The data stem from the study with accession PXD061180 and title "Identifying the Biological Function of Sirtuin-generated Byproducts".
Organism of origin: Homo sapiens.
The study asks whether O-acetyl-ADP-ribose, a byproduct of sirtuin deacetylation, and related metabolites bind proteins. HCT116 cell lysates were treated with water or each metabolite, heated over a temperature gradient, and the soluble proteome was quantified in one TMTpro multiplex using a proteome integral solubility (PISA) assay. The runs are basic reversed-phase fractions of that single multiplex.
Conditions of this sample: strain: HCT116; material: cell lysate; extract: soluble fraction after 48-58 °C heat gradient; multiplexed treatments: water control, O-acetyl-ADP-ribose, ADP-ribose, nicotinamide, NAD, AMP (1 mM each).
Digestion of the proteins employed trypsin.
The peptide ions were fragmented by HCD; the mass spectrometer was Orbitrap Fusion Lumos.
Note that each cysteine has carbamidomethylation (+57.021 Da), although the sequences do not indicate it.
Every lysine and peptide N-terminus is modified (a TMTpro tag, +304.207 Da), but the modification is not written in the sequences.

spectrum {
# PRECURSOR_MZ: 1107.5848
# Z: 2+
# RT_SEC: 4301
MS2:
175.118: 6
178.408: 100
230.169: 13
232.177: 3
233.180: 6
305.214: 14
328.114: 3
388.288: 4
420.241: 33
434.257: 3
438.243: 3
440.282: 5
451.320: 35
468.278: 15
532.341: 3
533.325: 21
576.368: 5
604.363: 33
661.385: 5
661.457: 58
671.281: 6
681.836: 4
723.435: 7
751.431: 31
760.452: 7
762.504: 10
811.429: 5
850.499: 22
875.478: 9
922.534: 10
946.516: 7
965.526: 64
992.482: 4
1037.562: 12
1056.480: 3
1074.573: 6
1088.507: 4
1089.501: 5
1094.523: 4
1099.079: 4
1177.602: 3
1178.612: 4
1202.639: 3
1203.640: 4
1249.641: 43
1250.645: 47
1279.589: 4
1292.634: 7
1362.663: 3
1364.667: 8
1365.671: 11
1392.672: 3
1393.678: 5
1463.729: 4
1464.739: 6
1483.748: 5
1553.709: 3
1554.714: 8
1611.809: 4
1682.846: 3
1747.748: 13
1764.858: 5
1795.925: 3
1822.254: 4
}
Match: DLAFVDPDDCTPLK (0.99)
PTMs: only the fixed ones
Calculated monoisotopic mass: 2213.1535 Da
Precursor error: +0.7 ppm
Share of listed intensity explained: 63%
Backbone bonds with an ion: 11 of 13
Observed mass: 2213.155 Da
Assigned peaks: 451.320: y1, 661.457: y3, 762.504: y4, 922.534: y5, 1037.562: y6, 1249.641: y8, 1364.667: y9, 1463.729: y10, 420.241: b1, 533.325: b2, 604.363: b3, 751.431: b4, 850.499: b5, 965.526: b6, 1177.602: b8, 1292.634: b9, 1553.709: b11, 576.368: a3, 723.435: a4, 1099.079: p-NH3++, 328.114: int. DPD, 305.214: intact tag, 1178.612: b8 13C, 1250.645: y8 13C, 1365.671: y9 13C, 1464.739: y10 13C